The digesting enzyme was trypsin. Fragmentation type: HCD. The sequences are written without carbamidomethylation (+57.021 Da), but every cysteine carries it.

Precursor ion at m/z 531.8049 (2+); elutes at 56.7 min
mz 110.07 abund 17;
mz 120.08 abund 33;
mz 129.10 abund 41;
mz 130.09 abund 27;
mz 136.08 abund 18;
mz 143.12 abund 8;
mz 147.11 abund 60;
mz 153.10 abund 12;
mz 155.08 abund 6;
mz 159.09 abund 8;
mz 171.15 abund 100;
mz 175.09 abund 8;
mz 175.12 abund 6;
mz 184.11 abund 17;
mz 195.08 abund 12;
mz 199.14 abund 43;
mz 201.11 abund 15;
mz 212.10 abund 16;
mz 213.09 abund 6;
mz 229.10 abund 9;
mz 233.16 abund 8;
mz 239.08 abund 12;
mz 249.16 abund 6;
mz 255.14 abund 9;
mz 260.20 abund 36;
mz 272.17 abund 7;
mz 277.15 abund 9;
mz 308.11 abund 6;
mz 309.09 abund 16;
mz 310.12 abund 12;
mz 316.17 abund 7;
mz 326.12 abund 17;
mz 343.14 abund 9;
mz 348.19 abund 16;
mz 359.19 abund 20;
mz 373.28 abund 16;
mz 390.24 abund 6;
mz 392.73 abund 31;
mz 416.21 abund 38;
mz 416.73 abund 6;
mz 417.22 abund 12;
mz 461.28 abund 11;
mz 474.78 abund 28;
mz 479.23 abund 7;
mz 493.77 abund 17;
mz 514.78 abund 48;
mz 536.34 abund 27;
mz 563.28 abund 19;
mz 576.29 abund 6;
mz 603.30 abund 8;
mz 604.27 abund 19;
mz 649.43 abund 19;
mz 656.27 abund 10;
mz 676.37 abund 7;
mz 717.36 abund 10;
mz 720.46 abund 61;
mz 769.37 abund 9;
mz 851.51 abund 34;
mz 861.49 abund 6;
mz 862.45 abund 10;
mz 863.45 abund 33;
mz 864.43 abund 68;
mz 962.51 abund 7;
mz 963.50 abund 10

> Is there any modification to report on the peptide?
No.

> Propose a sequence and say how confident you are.
NPMALYILK 99%

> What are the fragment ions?
147.11 -> y1 | 260.20 -> y2 | 373.28 -> y3 | 536.34 -> y4 | 649.43 -> y5 | 720.46 -> y6 | 851.51 -> y7 | 474.78 -> y8 2+ | 212.10 -> b2 | 343.14 -> b3 | 129.10 -> y1-H2O | 130.09 -> y1-NH3 | 195.08 -> b2-NH3 | 326.12 -> b3-NH3 | 184.11 -> a2 | 316.17 -> int(MAL) | 348.19 -> int(ALY) | 390.24 -> int(LYI) | 461.28 -> int(ALYI) | 479.23 -> int(MALY) | 576.29 -> int(PMALY) | 136.08 -> immonium Y

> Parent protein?
Hepatic and glial cell adhesion molecule (HEPACAM, Q14CZ8, Homo sapiens), residues 306 to 314 (shared; other genes: 1).

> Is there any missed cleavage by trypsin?
There are none.

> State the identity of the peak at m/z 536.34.
Assignment for m/z 536.34: y4, i.e. the last 4 residues (YILK), charge 1+.

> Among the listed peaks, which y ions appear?
y1, y2, y3, y4, y5, y6, y7 and y8.